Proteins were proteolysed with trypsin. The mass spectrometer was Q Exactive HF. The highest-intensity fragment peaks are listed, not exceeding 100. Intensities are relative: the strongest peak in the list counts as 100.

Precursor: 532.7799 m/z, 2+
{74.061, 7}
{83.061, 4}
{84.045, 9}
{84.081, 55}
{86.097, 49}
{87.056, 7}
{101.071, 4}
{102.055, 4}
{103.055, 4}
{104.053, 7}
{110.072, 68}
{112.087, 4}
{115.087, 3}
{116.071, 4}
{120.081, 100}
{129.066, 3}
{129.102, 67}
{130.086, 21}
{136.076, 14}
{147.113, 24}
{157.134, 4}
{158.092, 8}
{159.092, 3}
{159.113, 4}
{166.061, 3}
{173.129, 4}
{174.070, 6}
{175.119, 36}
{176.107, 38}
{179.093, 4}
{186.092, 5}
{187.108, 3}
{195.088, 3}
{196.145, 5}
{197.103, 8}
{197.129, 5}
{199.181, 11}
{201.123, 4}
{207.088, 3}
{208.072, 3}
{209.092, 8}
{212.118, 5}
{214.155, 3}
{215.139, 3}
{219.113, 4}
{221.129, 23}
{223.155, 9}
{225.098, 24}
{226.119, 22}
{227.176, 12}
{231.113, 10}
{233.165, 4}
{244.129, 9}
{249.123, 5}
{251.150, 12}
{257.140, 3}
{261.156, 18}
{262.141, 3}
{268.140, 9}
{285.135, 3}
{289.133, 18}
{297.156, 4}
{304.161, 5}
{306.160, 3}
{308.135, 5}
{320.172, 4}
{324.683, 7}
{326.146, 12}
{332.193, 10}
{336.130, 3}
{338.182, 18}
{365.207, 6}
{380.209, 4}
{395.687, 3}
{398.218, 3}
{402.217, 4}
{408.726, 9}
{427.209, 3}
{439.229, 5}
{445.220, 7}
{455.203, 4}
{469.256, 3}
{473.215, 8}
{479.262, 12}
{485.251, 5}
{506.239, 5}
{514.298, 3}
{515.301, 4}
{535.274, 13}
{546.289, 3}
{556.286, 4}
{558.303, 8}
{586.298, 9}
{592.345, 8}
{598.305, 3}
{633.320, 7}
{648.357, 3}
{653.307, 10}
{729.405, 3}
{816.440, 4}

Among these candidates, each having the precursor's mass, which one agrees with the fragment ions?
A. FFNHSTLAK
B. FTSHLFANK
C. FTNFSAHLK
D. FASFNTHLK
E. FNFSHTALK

B - FTSHLFANK.

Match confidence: 0.99
What each peak is: 147.113 y1 +K; 261.156 y2 +N; 332.193 y3 +A; 479.262 y4 +F; 592.345 y5 +L; 729.405 y6 +H; 365.207 y6++; 816.440 y7 +S; 408.726 y7++; 249.123 b2 +FT; 473.215 b4 +SH; 586.298 b5 +L; 129.102 y1-H2O; 130.086 y1-NH3; 244.129 y2-NH3; 231.113 b2-H2O; 455.203 b4-H2O; 221.129 a2; 445.220 a4; 558.303 a5; 308.135 int. TSH-H2O; 320.172 int. SHL-H2O; 326.146 int. TSH; 338.182 int. SHL; 398.218 int. HLF; 439.229 int. TSHL; 469.256 int. HLFA; 485.251 int. SHLF; 74.061 imm. T; 84.081 imm. K-NH3; 86.097 imm. L/I; 87.056 imm. N; 110.072 imm. H; 120.081 imm. F